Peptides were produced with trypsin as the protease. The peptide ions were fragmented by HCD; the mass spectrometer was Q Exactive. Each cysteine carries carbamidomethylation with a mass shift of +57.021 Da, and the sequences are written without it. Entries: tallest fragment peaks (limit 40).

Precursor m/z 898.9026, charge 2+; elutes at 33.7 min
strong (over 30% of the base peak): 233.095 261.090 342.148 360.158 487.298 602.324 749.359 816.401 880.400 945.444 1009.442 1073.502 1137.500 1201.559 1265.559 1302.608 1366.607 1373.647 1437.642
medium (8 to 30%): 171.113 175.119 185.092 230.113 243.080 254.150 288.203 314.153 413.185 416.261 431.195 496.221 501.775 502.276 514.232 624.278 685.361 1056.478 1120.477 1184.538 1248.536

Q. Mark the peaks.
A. 175.119 = y1+; 288.203 = y2+; 416.261 = y3+; 487.298 = y4+; 602.324 = y5+; 749.359 = y6+; 880.400 = y7+; 1009.442 = y8+; 1137.500 = y9+; 1265.559 = y10+; 1366.607 = y11+; 1437.642 = y12+; 261.090 = b2+; 360.158 = b3+; 431.195 = b4+; 685.361 = y6-CH4SO+; 816.401 = y7-CH4SO+; 945.444 = y8-CH4SO+; 496.221 = y8-H2O++; 1073.502 = y9-CH4SO+; 1120.477 = y9-NH3+; 1201.559 = y10-CH4SO+; 1248.536 = y10-NH3+; 624.278 = y10-H2O++; 1302.608 = y11-CH4SO+; 1373.647 = y12-CH4SO+; 243.080 = b2-H2O+; 342.148 = b3-H2O+; 413.185 = b4-H2O+; 514.232 = b5-H2O+; 233.095 = a2+; 171.113 = int. VA; 230.113 = int. TQ

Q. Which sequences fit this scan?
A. EMVATQQEMM(ox)DAQLR, good, 95%

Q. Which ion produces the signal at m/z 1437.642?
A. m/z 1437.642 is due to y12+, that is, the last 12 residues (ATQQEMMDAQLR), charge 1+.

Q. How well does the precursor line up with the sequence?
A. Taking 898.9024 as the calculated m/z, the error equals +0.2 ppm.

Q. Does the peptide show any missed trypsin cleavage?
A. The peptide contains none.